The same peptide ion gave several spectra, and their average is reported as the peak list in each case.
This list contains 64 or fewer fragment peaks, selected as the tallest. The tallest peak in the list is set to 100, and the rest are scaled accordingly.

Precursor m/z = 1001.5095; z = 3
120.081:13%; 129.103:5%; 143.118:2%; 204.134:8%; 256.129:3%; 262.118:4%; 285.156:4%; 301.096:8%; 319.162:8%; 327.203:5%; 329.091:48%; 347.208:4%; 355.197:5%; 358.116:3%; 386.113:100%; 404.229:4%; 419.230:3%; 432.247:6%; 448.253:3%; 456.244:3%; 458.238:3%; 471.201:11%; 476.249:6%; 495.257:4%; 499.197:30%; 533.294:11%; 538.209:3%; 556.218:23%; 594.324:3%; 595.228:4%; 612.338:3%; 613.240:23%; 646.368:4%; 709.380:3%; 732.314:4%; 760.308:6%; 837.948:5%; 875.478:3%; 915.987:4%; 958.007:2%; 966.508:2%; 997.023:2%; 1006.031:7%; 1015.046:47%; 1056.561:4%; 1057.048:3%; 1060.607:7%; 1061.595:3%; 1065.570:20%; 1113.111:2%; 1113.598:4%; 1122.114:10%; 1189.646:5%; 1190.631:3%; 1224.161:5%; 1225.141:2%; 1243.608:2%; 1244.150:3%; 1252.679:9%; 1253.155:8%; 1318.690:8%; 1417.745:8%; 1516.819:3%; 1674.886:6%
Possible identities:
- C[Pyro-carbamidomethyl]GGAGLGGFLTPTGVGTVVEEGKQTLTLDGK	0.99
Modified residues: cyclised carbamidomethylation on C1
Calculated mass: 3001.5067 Da
Protein match: Acetate CoA-transferase subunit alpha (atoD, P76458)
Location: 109-139
Organism: Escherichia coli
Residues whose order the peaks leave open: C1-A4, G14-V15, G16-T17, G22-K23, Q24-T25, G30-K31
Fragment annotation:
120.081  imm. F
129.103  y1-H2O
204.134  y2
256.129  int PTG
262.118  int GGF
285.156  int GLGG
301.096  a4
319.162  y3
329.091  b4
355.197  int PTGV
358.116  a5
386.113  b5
419.230  int GFLT
432.247  y4
471.201  a6
499.197  b6
533.294  y5
538.209  b7-H2O
556.218  b7
595.228  b8-H2O
613.240  b8
646.368  y6
709.380  y13++
732.314  a9
760.308  b9
837.948  y16++
875.478  y8
915.987  y18++
958.007  y19-NH3++
966.508  y19++
1006.031  y20-H2O++
1015.046  y20++
1056.561  y21-H2O++
1057.048  y21-NH3++
1060.607  y10
1061.595  y10 isotope
1065.570  y21++
1113.111  y22-H2O++
1113.598  y22-NH3++
1122.114  y22++
1189.646  y11
1190.631  y11 isotope
1224.161  y24++
1244.150  y25-NH3++
1252.679  y25++
1318.690  y12
1417.745  y13
1516.819  y14
1674.886  y16

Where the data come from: Sample from Escherichia coli. The method of fragmentation was HCD.